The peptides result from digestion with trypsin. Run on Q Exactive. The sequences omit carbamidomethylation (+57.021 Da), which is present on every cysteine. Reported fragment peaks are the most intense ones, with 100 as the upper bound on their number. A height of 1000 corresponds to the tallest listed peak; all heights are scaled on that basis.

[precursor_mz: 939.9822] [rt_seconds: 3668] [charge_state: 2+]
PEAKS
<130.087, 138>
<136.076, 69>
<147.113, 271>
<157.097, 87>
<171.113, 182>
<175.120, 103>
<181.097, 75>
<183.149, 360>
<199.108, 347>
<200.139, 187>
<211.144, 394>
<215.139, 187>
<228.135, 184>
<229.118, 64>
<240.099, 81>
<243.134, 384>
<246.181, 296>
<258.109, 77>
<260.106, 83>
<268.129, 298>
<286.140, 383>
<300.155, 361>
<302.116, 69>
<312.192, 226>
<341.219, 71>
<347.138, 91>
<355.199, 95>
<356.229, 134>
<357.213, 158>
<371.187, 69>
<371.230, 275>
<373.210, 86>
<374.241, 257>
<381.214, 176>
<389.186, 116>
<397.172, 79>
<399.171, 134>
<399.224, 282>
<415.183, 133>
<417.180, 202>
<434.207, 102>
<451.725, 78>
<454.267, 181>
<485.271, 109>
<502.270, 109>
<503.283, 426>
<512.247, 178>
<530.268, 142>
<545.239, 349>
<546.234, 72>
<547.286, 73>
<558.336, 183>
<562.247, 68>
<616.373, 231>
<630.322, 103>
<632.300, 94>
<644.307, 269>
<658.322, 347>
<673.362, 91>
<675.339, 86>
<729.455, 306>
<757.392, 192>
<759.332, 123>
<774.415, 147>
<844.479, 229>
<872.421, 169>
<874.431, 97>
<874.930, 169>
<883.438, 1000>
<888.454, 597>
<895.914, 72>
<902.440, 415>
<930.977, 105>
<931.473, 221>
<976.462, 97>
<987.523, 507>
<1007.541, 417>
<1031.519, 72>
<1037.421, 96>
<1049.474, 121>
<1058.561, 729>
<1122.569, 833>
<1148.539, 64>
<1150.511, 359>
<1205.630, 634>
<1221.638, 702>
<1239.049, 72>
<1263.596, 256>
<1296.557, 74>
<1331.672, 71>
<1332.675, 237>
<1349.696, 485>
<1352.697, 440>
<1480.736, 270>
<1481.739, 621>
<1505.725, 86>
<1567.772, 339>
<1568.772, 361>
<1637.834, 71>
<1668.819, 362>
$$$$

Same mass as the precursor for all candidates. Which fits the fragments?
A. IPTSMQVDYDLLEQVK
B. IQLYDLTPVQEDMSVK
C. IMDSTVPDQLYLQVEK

Pick A, IPTSMQVDYDLLEQVK.

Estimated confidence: 99%
Fragment matches:
130.087 → y1-NH3
136.076 → immonium Y
147.113 → y1
171.113 → PT-CO internal
181.097 → PT-H2O internal
183.149 → a2
199.108 → PT internal
200.139 → QV-CO internal
211.144 → b2
228.135 → QV internal
229.118 → DL internal
240.099 → EQ-H2O internal
246.181 → y2
258.109 → EQ internal
260.106 → MQ internal
268.129 → PTS-H2O internal
286.140 → PTS internal
312.192 → b3
347.138 → SMQ internal
356.229 → y3-H2O
357.213 → y3-NH3
371.187 → LEQ internal
371.230 → a4
374.241 → y3
381.214 → b4-H2O
399.224 → b4
417.180 → PTSM internal
485.271 → y4-H2O
502.270 → a5
503.283 → y4
530.268 → b5
545.239 → PTSMQ internal
546.234 → PTSMQ internal iso1
616.373 → y5
630.322 → a6
644.307 → PTSMQV internal
658.322 → b6
729.455 → y6
757.392 → b7
844.479 → y7
872.421 → b8
874.431 → y15-H2O^2+
874.930 → y15-NH3^2+
883.438 → y15^2+
930.977 → precursor-H2O^2+
931.473 → precursor-NH3^2+
1007.541 → y8
1122.569 → y9
1150.511 → b10
1221.638 → y10
1263.596 → b11
1332.675 → y11-NH3
1349.696 → y11
1480.736 → y12
1505.725 → b13
1567.772 → y13
1568.772 → y13 iso1
1668.819 → y14
Probable second peptide in the scan: IEGVEFFAVNTDAQALR (2+), giving y1 175.120, b2 243.134, b3 300.155, y5 558.336, y6 673.362, b6 675.339, y7 774.415, y8 888.454, y9 987.523, y10 1058.561, y11 1205.630, y12 1352.697, y13 1481.739, y15 1637.834